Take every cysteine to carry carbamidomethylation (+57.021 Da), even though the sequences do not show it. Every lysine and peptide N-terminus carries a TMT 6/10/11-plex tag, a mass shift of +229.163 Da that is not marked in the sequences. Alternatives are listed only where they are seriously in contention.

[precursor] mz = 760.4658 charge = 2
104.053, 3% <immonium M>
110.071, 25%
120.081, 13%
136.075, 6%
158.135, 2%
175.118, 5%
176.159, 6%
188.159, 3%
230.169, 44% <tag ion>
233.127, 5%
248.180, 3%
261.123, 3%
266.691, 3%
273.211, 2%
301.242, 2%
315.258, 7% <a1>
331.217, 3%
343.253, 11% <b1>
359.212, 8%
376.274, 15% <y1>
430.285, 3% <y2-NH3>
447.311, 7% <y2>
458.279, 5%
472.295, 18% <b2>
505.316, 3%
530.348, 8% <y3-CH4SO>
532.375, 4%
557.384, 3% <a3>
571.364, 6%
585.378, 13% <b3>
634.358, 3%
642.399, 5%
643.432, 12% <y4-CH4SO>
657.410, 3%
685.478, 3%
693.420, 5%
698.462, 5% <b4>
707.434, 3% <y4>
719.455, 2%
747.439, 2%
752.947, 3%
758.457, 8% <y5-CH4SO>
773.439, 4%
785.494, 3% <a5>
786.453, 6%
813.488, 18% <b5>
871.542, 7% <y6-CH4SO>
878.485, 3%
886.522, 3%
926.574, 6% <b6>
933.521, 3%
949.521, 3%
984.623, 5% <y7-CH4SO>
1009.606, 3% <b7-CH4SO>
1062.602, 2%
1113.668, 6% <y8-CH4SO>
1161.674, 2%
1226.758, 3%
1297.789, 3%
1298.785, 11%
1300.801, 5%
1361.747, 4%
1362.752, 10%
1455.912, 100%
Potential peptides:
1. LEIIDLM[+15.9949]AK, fairly high
Elemental formula: C63[13C]8H124N12[15N]2O19S; Backbone bonds with an ion: 8 of 8; Protein match: Arginine kinase 1 (NEMVEDRAFT_v1g79604, A7RER2); Precursor neutral mass: 1518.917 Da; Stretches of unproven order: none

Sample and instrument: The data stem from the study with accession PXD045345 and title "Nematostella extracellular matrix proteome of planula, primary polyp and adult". Origin (species): Nematostella vectensis. Protein cleavage by trypsin. The mass spectrometer used for acquisition was Q Exactive.